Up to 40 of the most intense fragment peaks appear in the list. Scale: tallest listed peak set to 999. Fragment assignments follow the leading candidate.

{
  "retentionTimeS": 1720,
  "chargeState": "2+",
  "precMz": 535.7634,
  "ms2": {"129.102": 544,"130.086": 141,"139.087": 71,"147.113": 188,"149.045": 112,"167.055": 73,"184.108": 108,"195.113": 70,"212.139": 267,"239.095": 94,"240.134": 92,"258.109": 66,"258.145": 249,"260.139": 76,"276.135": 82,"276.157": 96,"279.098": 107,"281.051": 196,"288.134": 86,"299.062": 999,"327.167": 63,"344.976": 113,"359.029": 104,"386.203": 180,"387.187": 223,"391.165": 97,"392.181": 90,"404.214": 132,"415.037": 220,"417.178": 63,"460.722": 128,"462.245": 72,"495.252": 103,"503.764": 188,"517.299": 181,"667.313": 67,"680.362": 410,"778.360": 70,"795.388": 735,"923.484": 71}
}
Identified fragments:
129.102  y(1)-18
130.086  y(1)-17
147.113  y(1)
212.139  b(2)-64
258.109  internal QE
258.145  y(2)-18
276.135  b(2)
276.157  y(2)
279.098  internal DY
327.167  b(3)-64
386.203  y(3)-18
387.187  y(3)-17
391.165  b(3)
392.181  internal DYL
404.214  y(3)
462.245  y(7)(2+)
503.764  parent-64(2+)
517.299  y(4)
667.313  b(5)
680.362  y(5)
778.360  y(6)-17
795.388  y(6)
923.484  y(7)
Suggested sequence: M(+15.99)KDYLQEK, 99%
Chemical formula: C46H75N11O16S
Error: +0.8 ppm
Intensity explained: 61%
Bond coverage: 7 of 7
Protein match: Suppressor of cytokine signaling 6 (SOCS6, O14544)
Species: Homo sapiens
Precursor neutral mass: 1069.512 Da

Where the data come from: The origin of the sample is Homo sapiens. Cleaved with trypsin. Which fragmentation method? HCD.